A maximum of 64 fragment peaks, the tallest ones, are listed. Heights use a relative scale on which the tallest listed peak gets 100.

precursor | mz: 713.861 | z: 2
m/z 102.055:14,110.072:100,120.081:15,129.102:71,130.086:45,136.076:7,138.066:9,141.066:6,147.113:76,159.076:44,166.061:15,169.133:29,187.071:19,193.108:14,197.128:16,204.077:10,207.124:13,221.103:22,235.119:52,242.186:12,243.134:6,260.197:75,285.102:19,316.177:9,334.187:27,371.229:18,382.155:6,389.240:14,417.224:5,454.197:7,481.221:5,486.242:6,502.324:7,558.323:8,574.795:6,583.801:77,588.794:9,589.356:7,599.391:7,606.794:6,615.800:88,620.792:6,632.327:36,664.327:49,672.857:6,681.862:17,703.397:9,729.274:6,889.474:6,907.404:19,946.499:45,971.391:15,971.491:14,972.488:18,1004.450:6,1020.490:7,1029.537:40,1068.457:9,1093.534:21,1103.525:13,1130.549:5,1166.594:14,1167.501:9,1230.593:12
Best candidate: VPHM[Oxidation]GWNSLELK 99%
PTMs: oxidation on M4
Molecular formula: C64H99N17O18S
Calculated monoisotopic mass: 1425.7075 Da
Matched intensity: 77%
Source protein: Imidazole glycerol phosphate synthase subunit HisH (hisH, A3DJF5)
Location: 117-128
Taxon: Acetivibrio thermocellus
Order not shown by the fragments: none
Marked peaks: E immonium (102.055); H immonium (110.072); y1-H2O (129.102); y1-NH3 (130.086); y1 (147.113); a2 (169.133); b2 (197.128); int PH-CO (207.124); int PH (235.119); y2-H2O (242.186); int LE (243.134); y2 (260.197); int HM[Oxidation] (285.102); b3-H2O (316.177); b3 (334.187); y3-H2O (371.229); int PHM[Oxidation] (382.155); y3 (389.240); b4-CH4SO (417.224); b8-H2O^2 (454.197); b4 (481.221); y4 (502.324); y10-CH4SO^2 (583.801); y5 (589.356); y10-H2O^2 (606.794); y10^2 (615.800); y11-CH4SO^2 (632.327); y11^2 (664.327); parent-CH4SO^2 (681.862); y6 (703.397); y7 (889.474); y8 (946.499); y9-CH4SO (1029.537); y9 (1093.534); b10-CH4SO (1103.525); y10-CH4SO (1166.594); y10 (1230.593)

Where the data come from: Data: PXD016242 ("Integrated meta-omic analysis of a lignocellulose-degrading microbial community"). Sample conditions: organism: SEM1b microbial consortium (Ruminiclostridium thermocellum, Coprothermobacter proteolyticus, Methanothermobacter thermautotrophicus and others); material: cells from culture; medium: spruce cellulose medium; time: 13 h. Digestion was done with trypsin. MS2 spectra: HCD, acquired on Q Exactive.